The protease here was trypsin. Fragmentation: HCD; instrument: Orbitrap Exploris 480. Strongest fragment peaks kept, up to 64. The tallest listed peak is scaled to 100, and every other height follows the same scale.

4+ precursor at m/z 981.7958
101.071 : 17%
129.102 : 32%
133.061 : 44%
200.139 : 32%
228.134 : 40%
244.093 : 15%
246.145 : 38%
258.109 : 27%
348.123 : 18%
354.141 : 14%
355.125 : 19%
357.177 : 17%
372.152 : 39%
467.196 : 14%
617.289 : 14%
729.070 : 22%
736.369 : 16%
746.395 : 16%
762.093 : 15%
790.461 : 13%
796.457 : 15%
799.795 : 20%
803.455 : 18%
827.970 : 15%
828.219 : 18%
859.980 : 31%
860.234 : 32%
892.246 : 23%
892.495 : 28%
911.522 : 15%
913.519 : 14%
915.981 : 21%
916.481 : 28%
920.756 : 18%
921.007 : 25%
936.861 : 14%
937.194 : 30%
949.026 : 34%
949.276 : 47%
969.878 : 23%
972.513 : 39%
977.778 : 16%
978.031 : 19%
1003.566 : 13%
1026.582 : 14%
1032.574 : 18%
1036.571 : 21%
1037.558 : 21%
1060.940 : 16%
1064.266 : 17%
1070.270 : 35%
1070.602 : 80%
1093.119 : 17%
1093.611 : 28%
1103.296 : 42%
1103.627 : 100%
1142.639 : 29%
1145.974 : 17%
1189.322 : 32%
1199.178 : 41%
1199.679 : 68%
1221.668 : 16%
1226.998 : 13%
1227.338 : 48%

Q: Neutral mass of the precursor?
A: 3923.154 Da [(m/z − 1.00728) × 4].

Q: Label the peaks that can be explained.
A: {"imm(Q)": 101.071, "y1": 133.061, "y2-18": 228.134, "y2": 246.145, "b3": 348.123, "internal QEN-18": 354.141, "internal VQE": 357.177, "internal QEN": 372.152, "y5": 617.289, "b18^3": 729.070, "b6": 736.369, "b12^2": 746.395, "b19^3": 762.093, "b20^3": 799.795, "b15^2": 915.981, "y8": 916.481, "b24^3": 936.861, "b24^3 13C": 937.194, "y33^4": 949.026, "y33^4 13C": 949.276, "b25^3": 969.878, "b16^2": 972.513, "b26^3": 1003.566, "b27^3": 1032.574, "b17^2": 1036.571, "b28^3": 1070.270, "b28^3 13C": 1070.602, "b29^3": 1103.296, "b29^3 13C": 1103.627, "b19^2": 1142.639, "b30^3": 1145.974, "b20^2": 1199.178, "b20^2 13C": 1199.679, "b32^3": 1226.998, "b32^3 13C": 1227.338}

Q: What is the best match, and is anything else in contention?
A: {"MTDFKLFQNRPLPQNIKLVLPDKAVTSLVQENIN": 0.99}